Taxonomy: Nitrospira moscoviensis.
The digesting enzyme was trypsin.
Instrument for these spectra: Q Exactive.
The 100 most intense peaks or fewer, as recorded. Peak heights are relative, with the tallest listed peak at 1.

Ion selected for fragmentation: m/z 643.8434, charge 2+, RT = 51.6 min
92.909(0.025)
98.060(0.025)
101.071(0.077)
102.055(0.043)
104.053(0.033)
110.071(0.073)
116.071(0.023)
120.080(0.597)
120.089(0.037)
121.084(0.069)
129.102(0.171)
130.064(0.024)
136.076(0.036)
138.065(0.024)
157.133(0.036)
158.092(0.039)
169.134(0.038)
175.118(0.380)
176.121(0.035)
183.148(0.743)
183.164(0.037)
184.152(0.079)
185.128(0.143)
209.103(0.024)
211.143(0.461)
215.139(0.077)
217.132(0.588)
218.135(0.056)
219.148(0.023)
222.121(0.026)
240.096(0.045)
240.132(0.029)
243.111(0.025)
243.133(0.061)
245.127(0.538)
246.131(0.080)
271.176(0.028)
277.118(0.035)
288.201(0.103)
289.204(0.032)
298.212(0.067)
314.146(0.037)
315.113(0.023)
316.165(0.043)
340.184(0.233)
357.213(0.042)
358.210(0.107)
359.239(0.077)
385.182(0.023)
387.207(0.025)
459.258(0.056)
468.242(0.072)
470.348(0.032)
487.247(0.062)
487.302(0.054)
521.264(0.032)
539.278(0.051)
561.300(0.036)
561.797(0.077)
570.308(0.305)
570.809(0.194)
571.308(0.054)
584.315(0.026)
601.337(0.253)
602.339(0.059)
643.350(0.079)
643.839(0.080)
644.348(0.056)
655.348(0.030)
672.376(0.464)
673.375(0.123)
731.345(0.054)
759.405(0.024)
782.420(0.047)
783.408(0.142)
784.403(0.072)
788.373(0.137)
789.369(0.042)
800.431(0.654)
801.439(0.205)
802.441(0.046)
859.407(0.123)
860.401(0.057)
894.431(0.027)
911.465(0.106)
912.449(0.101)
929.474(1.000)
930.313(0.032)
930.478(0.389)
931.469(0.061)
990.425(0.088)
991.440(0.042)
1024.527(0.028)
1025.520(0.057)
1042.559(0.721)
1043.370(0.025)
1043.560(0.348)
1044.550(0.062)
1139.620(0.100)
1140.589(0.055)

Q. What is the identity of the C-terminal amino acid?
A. It is arginine (R).

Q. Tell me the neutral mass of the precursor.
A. By the relation M = (m/z − 1.00728) × 2, M is 1285.672 Da.

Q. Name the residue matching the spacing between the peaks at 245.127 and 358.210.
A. The gap amounts to 113.083; the matching residue is leucine or isoleucine (L/I) at residue mass 113.084.

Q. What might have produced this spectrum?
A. FPLEQANQALR
Confidence: high

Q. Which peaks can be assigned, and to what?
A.
imm(Q): 101.07
imm(E): 102.06
imm(F): 120.08
imm(F) 13C: 121.08
AL-CO internal: 157.13
y1-NH3: 158.09
y1: 175.12
y1 13C: 176.12
PL-CO internal: 183.15
PL-CO internal 13C: 184.15
AL internal: 185.13
PL internal: 211.14
LE-CO internal: 215.14
a2: 217.13
a2 13C: 218.14
LE internal: 243.13
b2: 245.13
b2 13C: 246.13
y2-NH3: 271.18
y2: 288.20
y2 13C: 289.20
QAN internal: 314.15
PLE internal: 340.18
b3: 358.21
y3: 359.24
ANQA internal: 385.18
a4: 459.26
PLEQ internal: 468.24
b4: 487.25
PLEQA internal: 539.28
y10-H2O²⁺: 561.30
y10-NH3²⁺: 561.80
y10²⁺: 570.31
y10²⁺ 13C: 570.81
y10²⁺ 13C2: 571.31
y5-NH3: 584.32
y5: 601.34
y5 13C: 602.34
parent²⁺: 643.84
y6-NH3: 655.35
y6: 672.38
y6 13C: 673.38
y7-NH3: 783.41
y7: 800.43
y7 13C: 801.44
y7 13C2: 802.44
y8-H2O: 911.47
y8-NH3: 912.45
y8: 929.47
y8 13C: 930.48
y9: 1042.56
y9 13C: 1043.56
y10: 1139.62

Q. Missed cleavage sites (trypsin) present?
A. Zero missed sites.